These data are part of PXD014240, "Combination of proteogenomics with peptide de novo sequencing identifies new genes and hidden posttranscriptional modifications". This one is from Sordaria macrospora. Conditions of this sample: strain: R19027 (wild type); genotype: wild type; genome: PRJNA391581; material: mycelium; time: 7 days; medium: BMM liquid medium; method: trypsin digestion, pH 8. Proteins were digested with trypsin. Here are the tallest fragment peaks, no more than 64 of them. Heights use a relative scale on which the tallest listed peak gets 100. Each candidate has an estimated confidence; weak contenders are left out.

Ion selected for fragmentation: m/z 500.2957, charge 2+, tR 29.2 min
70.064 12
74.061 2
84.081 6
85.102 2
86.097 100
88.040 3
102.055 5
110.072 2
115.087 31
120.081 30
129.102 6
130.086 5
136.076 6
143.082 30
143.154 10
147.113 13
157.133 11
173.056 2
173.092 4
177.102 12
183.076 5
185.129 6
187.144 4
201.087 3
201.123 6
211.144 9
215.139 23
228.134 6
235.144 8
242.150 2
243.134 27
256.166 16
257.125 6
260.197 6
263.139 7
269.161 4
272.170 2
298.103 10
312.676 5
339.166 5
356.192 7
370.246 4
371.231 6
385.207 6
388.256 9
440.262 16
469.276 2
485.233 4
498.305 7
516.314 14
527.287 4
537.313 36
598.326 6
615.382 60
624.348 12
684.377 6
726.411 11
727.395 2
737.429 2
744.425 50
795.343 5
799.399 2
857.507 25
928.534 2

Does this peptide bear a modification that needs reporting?
Nope.

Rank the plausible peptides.
- AALEVQQLK | 0.99

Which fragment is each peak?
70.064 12 none
74.061 2 none
84.081 6 imm K-NH3
85.102 2 none
86.097 100 imm L/I
88.040 3 none
102.055 5 imm E
110.072 2 none
115.087 31 a2
120.081 30 none
129.102 6 y1-H2O
130.086 5 y1-NH3
136.076 6 none
143.082 30 b2
143.154 10 none
147.113 13 y1
157.133 11 int AL-CO
173.056 2 none
173.092 4 none
177.102 12 none
183.076 5 none
185.129 6 int AL
187.144 4 none
201.087 3 none
201.123 6 none
211.144 9 none
215.139 23 int LE-CO
228.134 6 int VQ
235.144 8 none
242.150 2 int QL
243.134 27 int LE
256.166 16 b3
257.125 6 int QQ
260.197 6 y2
263.139 7 none
269.161 4 none
272.170 2 none
298.103 10 none
312.676 5 none
339.166 5 none
356.192 7 int VQQ
370.246 4 y3-H2O
371.231 6 y3-NH3
385.207 6 b4
388.256 9 y3
440.262 16 none
469.276 2 int VQQL
485.233 4 int EVQQ
498.305 7 y4-H2O
516.314 14 y4
527.287 4 none
537.313 36 none
598.326 6 none
615.382 60 y5
624.348 12 none
684.377 6 none
726.411 11 y6-H2O
727.395 2 y6-NH3
737.429 2 none
744.425 50 y6
795.343 5 none
799.399 2 none
857.507 25 y7
928.534 2 none

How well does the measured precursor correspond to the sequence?
A theoretical m/z of 500.2953 puts the error at +0.8 ppm.

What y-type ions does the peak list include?
y1, y2, y3, y4, y5, y6 and y7.

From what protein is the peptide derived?
Uncharacterized protein (SMACR_08820, A0A8S8ZHI7), residues 213 to 221.